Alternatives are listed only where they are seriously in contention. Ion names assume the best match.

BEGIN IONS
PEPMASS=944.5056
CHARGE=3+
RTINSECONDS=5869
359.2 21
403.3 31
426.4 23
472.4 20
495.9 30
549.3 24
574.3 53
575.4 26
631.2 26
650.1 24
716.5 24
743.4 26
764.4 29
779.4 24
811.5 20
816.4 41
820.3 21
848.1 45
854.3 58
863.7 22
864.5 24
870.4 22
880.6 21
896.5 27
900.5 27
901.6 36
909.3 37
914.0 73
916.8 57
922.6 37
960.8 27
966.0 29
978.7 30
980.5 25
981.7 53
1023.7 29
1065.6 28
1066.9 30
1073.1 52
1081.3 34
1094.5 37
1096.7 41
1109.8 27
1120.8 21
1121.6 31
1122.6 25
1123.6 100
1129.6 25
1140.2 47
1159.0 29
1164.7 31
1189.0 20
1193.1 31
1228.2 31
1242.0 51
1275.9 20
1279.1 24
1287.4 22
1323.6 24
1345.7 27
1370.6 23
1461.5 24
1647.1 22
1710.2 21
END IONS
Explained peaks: 359.2 (y3 +DPK); 574.3 (y5 +SQ); 978.7 (y8 +YQL); 1065.6 (y9 +S); 1323.6 (y27++); 811.5 (b9); 981.7 (b11 +GL); 1094.5 (b12 +L); 1242.0 (b13 +F); 650.1 (b14++ +G); 1710.2 (b19); 1073.1 (b23++); 1345.7 (y13-H2O); 1120.8 (b24-H2O++); 1228.2 (b26-H2O++); 1129.6 (b24++ or y23-H2O++); 575.4 (y5 isotope)
Proposed peptide: (cam)-AGSVPSLAAGLLFGGLAGLGSYQLSQDPK [about even]

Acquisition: Species: Ovis aries. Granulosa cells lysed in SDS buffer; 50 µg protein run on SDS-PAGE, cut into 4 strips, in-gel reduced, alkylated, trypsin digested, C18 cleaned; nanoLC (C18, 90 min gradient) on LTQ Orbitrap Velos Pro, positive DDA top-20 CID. The sample: strain: Ile-de-France; material: granulosa cells from preovulatory follicles; fraction: gel band 4. The peptides result from digestion with trypsin. Spectra from LTQ Orbitrap Velos. MS2 resolution: low (0.5 m/z tolerance).